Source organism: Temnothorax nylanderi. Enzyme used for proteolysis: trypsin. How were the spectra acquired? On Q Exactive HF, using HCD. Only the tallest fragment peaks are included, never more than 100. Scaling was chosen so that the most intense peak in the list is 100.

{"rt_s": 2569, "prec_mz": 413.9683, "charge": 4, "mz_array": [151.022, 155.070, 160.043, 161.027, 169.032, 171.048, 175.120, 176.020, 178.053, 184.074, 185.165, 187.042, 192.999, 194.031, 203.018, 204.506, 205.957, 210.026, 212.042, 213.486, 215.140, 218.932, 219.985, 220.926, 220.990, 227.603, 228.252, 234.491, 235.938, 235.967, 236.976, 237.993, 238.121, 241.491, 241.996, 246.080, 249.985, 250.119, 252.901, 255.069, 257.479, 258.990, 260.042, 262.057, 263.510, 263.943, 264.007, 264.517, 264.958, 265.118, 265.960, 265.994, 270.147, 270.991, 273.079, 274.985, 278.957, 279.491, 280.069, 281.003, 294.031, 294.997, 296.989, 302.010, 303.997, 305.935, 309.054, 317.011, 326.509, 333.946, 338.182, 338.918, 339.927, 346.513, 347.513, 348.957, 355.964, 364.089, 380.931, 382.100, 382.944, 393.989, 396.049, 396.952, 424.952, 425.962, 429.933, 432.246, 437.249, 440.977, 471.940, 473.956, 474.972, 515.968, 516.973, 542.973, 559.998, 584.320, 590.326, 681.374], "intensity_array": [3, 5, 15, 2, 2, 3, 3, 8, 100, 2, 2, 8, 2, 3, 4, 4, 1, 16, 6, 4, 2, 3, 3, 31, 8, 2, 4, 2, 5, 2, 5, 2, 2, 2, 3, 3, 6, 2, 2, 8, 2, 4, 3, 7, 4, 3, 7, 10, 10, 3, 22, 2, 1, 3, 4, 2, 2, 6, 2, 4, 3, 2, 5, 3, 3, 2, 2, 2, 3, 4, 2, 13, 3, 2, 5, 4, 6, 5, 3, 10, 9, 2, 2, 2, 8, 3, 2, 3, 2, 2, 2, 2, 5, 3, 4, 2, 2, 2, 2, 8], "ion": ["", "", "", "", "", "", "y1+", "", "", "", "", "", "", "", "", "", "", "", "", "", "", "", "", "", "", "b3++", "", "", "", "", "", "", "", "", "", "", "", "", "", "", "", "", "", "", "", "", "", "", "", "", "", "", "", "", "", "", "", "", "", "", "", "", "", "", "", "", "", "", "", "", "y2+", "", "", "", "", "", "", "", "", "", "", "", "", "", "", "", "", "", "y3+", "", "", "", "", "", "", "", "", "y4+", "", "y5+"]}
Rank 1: RHC(cam)LNYKPFVYR
P(correct): 90%
PTMs: carbamidomethylation on C3 | Chemical formula: C76H113N23O17S | Mass error: +2.1 ppm | Cleavages seen: 6 of 11